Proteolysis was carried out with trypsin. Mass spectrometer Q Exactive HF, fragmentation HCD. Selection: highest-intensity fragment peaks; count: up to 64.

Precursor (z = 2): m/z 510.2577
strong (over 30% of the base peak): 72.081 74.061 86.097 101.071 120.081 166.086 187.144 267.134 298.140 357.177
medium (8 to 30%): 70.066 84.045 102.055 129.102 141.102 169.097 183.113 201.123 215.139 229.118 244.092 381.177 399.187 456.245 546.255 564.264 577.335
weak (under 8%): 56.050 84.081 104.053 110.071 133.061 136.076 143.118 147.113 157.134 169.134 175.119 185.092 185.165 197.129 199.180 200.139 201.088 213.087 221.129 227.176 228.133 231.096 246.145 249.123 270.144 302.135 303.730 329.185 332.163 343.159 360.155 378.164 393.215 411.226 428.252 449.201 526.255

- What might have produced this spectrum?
  LDQVPAETF
Reliability: 99%
Could also be: none found

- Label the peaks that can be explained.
  * 70.066 = immonium P
* 72.081 = immonium V
* 74.061 = immonium T
* 84.045 = immonium E-H2O
* 86.097 = immonium L/I
* 101.071 = immonium Q
* 102.055 = immonium E
* 120.081 = immonium F
* 141.102 = int PA-CO
* 166.086 = y1
* 169.097 = int PA
* 169.134 = int VP-CO
* 197.129 = int VP
* 200.139 = int QV-CO
* 201.088 = int AE
* 201.123 = a2
* 213.087 = int ET-H2O
* 228.133 = int QV
* 229.118 = b2
* 231.096 = int ET
* 244.092 = int DQ
* 249.123 = y2-H2O
* 267.134 = y2
* 298.140 = int PAE
* 302.135 = int AET
* 329.185 = a3
* 343.159 = int DQV
* 357.177 = b3
* 378.164 = y3-H2O
* 399.187 = int PAET
* 428.252 = a4
* 449.201 = y4-H2O
* 456.245 = b4
* 546.255 = y5-H2O
* 564.264 = y5